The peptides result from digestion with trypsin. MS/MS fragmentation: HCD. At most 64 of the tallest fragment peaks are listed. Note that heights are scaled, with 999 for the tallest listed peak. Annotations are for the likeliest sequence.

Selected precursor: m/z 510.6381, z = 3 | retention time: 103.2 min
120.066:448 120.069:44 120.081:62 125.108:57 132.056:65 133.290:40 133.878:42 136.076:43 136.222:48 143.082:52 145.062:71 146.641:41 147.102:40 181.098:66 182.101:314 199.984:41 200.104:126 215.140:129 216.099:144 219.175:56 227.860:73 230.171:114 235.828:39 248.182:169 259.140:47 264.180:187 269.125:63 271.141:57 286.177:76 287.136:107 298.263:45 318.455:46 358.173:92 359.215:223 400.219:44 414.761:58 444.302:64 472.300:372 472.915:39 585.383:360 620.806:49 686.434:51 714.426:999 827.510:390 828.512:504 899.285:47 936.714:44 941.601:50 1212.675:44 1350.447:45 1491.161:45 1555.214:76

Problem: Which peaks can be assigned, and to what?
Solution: 120.066: y1+ | 359.215: b1+ | 472.300: b2+ | 585.383: b3+ | 714.426: b4+ | 827.510: b5+ | 215.140: y2-H2O+ | 286.177: y3-H2O+ | 444.302: a2+ | 686.434: a4+ | 143.082: int(AA) | 145.062: int(SG) | 200.104: int(GAA) | 216.099: int(SGA) | 271.141: int(GAAA) | 287.136: int(SGAA) | 230.171: whole tag

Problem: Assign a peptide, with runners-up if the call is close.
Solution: [TMT6plex]-ELIEIISGAAALT
Confidence: 0.99

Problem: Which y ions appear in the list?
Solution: y1.

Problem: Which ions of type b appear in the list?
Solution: b1, b2, b3, b4 and b5.

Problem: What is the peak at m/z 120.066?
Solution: Identity of m/z 120.066: y1+ - the last residue (T), charge 1+.